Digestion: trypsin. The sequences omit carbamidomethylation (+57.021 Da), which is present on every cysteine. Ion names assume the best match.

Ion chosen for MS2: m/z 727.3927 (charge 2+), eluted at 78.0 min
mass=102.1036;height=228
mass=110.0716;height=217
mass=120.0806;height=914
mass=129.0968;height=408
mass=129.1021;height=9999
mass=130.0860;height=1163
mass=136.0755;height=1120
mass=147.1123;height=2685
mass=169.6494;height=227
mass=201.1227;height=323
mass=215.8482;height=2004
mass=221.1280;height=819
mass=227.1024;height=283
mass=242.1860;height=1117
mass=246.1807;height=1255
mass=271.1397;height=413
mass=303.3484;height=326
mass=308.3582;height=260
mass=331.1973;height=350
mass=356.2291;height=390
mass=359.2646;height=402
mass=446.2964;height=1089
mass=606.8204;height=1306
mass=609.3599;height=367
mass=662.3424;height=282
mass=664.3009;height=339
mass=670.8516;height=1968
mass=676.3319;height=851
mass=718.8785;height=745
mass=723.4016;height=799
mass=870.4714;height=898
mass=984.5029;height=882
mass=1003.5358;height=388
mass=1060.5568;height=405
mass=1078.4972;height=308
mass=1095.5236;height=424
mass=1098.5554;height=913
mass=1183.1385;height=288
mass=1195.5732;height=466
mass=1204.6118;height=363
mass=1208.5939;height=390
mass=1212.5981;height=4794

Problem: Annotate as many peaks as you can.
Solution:
m/z 120.08: immonium F
m/z 129.10: y1-H2O+
m/z 130.09: y1-NH3+
m/z 136.08: immonium Y
m/z 147.11: y1+
m/z 201.12: SL internal
m/z 242.19: b2+
m/z 246.18: y2+
m/z 356.23: b3+
m/z 359.26: y3+
m/z 446.30: y4+
m/z 609.36: y5+
m/z 662.34: y11-NH3++
m/z 670.85: y11++
m/z 718.88: p-NH3++
m/z 723.40: y6+
m/z 870.47: y7+
m/z 1078.50: b9-NH3+
m/z 1095.52: b9+
m/z 1098.56: y9+
m/z 1195.57: y10-NH3+
m/z 1208.59: b10+
m/z 1212.60: y10+

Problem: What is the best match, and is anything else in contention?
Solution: IKNNNFNYSLVK
Chance of being right: 99%

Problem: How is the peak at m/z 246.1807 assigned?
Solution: Identity of m/z 246.1807: y2+ - the last 2 residues (VK), charge 1+.

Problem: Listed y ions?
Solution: y1, y2, y3, y4, y5, y6, y7, y9, y10 and y11.

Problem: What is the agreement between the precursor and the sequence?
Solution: The error is -1.1 ppm relative to the theoretical m/z of 727.3935.